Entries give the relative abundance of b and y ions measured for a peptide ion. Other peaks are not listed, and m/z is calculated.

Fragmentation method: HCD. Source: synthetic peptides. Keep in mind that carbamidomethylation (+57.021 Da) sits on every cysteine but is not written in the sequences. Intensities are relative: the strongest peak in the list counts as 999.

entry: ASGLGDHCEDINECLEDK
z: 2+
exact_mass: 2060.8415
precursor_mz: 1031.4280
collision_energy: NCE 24
ions:
  147.113: 330  # y1
  262.140: 969  # y2
  391.182: 413  # y3
  664.297: 409  # y5
  781.317: 578  # y12^2+
  867.341: 562  # y14^2+
  907.383: 364  # y7
  952.393: 999  # y16^2+
  958.375: 330  # b17^2+
  1020.467: 478  # y8
  1042.389: 610  # b10
  1135.494: 344  # y9
  1398.559: 778  # b13
  1424.567: 402  # y11
  1800.716: 534  # b16

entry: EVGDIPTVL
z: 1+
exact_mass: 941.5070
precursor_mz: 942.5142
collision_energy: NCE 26
ions:
  132.102: 2  # y1
  229.118: 13  # b2
  231.170: 39  # y2
  286.140: 13  # b3
  332.218: 12  # y3
  401.167: 112  # b4
  429.271: 999  # y4
  514.251: 158  # b5
  542.355: 41  # y5
  611.304: 13  # b6
  712.351: 37  # b7
  714.403: 9  # y7
  811.420: 132  # b8

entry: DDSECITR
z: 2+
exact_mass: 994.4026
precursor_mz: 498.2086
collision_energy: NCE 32
ions:
  175.119: 367  # y1
  231.061: 397  # b2
  275.144: 49  # y4^2+
  276.167: 350  # y2
  318.093: 76  # b3
  389.251: 325  # y3
  447.136: 20  # b4
  549.281: 999  # y4
  678.324: 397  # y5
  765.356: 782  # y6

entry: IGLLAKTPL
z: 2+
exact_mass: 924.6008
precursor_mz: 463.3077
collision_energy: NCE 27
ions:
  132.102: 407  # y1
  171.113: 469  # b2
  229.155: 880  # y2
  284.197: 802  # b3
  321.713: 50  # y6^2+
  330.202: 305  # y3
  378.255: 202  # y7^2+
  397.281: 78  # b4
  397.760: 34  # b8^2+
  458.297: 228  # y4
  529.334: 999  # y5
  596.413: 73  # b6
  642.419: 716  # y6
  697.461: 437  # b7
  755.503: 176  # y7
  812.524: 639  # y8

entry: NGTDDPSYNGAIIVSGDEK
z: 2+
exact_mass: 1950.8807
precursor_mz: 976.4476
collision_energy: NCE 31
ions:
  147.113: 83  # y1
  172.072: 230  # b2
  273.119: 180  # b3
  276.155: 275  # y2
  388.146: 120  # b4
  391.182: 84  # y3
  448.204: 260  # y4
  503.173: 186  # b5
  535.236: 999  # y5
  634.304: 795  # y6
  725.365: 184  # y14^2+
  747.388: 684  # y7
  850.321: 78  # b8
  860.472: 280  # y8
  931.509: 129  # y9
  964.364: 33  # b9
  988.531: 408  # y10
  1021.386: 31  # b10
  1092.423: 33  # b11
  1102.574: 461  # y11
  1205.507: 30  # b12
  1265.637: 220  # y12
  1352.669: 187  # y13
  1449.722: 593  # y14
  1564.749: 41  # y15
  1679.776: 37  # y16

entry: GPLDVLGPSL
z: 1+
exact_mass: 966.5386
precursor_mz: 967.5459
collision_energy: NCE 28
ions:
  132.102: 3  # y1
  155.081: 161  # b2
  219.134: 56  # y2
  268.166: 242  # b3
  316.187: 661  # y3
  373.208: 437  # y4
  383.193: 999  # b4
  482.261: 599  # b5
  486.292: 365  # y5
  585.361: 73  # y6
  595.345: 275  # b6
  652.366: 172  # b7
  700.388: 10  # y7
  749.419: 11  # b8
  813.472: 3  # y8
  836.451: 27  # b9
  910.524: 4  # y9

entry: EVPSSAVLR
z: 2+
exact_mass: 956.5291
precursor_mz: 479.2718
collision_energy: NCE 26
ions:
  175.119: 9  # y1
  229.118: 60  # b2
  288.203: 9  # y2
  365.216: 999  # y7^2+
  387.271: 13  # y3
  414.751: 3  # y8^2+
  458.309: 17  # y4
  545.341: 65  # y5
  632.373: 89  # y6
  729.425: 374  # y7

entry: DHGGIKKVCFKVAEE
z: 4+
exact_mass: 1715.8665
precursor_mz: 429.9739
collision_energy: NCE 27
ions:
  148.060: 999  # y1
  253.093: 385  # b2
  277.103: 25  # y2
  304.661: 10  # b6^2+
  310.115: 54  # b3
  367.136: 91  # b4
  368.709: 44  # b7^2+
  418.243: 80  # b8^2+
  424.229: 139  # b11^3+
  450.920: 15  # y11^3+
  457.252: 121  # b12^3+
  469.927: 61  # y12^3+
  480.220: 81  # b5
  480.931: 330  # b13^3+
  488.934: 90  # y13^3+
  498.258: 42  # b9^2+
  523.945: 753  # b14^3+
  534.620: 56  # y14^3+
  571.792: 94  # b10^2+
  575.304: 30  # y5
  608.315: 28  # b6
  619.334: 35  # y10^2+
  635.840: 107  # b11^2+
  685.374: 82  # b12^2+
  720.893: 18  # b13^2+

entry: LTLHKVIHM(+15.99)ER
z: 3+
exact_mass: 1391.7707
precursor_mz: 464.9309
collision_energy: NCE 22
ions:
  215.139: 198  # b2
  294.632: 87  # y4^2+
  346.726: 19  # b6^2+
  351.174: 31  # y5^2+
  403.268: 54  # b7^2+
  451.197: 31  # y3
  471.798: 84  # b8^2+
  533.285: 577  # y8^2+
  588.256: 84  # y4
  589.827: 999  # y9^2+
  609.837: 22  # b10^2+
  640.351: 589  # y10^2+
  701.340: 25  # y5
  800.408: 64  # y6
  928.503: 25  # y7